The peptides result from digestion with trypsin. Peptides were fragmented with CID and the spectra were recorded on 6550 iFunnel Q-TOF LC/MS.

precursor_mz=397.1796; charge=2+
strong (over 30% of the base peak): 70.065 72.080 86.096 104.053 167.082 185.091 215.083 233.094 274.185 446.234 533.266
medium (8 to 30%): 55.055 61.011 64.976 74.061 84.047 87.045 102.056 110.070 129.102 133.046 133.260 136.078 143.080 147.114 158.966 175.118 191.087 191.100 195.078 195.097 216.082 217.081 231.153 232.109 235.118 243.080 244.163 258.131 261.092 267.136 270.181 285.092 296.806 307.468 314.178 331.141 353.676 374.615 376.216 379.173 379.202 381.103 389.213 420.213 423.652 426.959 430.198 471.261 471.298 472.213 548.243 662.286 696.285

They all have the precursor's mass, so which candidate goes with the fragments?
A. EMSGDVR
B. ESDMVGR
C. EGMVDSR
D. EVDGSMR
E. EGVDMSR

Answer: A
b and y ions matched: 7 for A, 2 for B, 1 for C, 1 for D and 1 for E.

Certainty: very strong, 98%
Interpreted peaks: immonium V 72.080, a1+ 102.056, immonium M 104.053, y1+ 175.118, a2+ 233.094, b2-H2O+ 243.080, y5-H2O++ 258.131, b2+ 261.092, y5++ 267.136, y2+ 274.185, y3+ 389.213, y4+ 446.234, y5+ 533.266